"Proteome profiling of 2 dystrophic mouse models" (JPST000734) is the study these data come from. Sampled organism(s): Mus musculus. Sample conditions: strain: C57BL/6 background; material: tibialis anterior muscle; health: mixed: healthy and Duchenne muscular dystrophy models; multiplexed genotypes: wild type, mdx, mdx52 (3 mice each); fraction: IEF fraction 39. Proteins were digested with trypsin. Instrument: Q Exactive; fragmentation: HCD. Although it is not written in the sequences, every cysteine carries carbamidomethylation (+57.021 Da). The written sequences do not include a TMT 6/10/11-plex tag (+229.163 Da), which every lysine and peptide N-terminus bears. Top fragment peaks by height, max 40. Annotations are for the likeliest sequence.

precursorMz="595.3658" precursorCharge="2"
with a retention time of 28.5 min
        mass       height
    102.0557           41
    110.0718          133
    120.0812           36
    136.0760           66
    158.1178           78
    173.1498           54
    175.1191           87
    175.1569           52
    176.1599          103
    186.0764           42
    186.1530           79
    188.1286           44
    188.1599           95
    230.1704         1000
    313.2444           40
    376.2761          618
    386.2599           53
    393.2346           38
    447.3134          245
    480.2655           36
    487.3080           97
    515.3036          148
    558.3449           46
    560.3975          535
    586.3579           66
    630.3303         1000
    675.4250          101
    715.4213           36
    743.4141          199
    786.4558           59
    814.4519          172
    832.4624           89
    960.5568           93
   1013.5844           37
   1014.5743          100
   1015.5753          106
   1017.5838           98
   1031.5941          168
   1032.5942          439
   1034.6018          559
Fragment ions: -
Putative IDs: no peptide assigned
Measured neutral mass: 1188.717 Da